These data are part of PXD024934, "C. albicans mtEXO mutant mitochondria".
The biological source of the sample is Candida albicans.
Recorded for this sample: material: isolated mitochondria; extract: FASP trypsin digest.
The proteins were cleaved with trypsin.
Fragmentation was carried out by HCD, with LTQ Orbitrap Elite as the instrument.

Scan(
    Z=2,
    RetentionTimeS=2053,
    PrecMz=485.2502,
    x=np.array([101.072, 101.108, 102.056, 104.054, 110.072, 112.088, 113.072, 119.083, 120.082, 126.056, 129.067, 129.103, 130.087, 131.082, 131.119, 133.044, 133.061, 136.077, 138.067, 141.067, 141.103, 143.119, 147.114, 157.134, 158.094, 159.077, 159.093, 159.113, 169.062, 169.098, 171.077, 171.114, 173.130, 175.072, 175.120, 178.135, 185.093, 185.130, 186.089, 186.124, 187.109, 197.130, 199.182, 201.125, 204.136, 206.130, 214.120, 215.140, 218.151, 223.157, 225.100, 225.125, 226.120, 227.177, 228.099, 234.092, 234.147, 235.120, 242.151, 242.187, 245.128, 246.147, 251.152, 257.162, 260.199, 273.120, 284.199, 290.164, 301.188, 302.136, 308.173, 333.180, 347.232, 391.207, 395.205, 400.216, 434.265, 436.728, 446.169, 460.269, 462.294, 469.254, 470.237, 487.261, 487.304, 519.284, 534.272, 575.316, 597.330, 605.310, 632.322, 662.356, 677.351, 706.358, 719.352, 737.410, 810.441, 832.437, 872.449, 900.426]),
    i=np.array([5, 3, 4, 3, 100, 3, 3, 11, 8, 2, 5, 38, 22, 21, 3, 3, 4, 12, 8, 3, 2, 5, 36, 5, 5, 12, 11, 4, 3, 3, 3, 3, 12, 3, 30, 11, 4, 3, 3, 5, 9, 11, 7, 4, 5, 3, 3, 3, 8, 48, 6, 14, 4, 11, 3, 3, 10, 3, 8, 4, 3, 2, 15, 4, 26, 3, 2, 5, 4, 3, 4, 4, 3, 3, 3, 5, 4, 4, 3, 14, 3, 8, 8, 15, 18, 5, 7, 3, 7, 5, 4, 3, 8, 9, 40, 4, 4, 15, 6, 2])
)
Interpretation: HISGDWVR
Certainty: 99%
Other candidates: none in contention
Modified residues: none; Calculated mass: 968.4828 Da; Error: +3.1 ppm; Bonds covered: 6 of 7; Source protein: Type I HSP40 co-chaperone (YDJ1, A0A1D8PSQ3); Protein positions: 282-289; Organism: Candida albicans; Precursor neutral mass: 968.486 Da; Order not fixed by the main ion series: W6-V7
Ion assignments: 110.07 [H immonium], 223.16 [a2+], 719.35 [y6+], 175.12 [y1+], 251.15 [b2+], 832.44 [y7+], 460.27 [y3+], 159.09 [W immonium], 158.09 [y1-NH3+], 257.16 [y2-NH3+], 632.32 [y5+], 446.17 [internal-SGDW], 112.09 [R-NH3 immonium], 395.21 [b4+]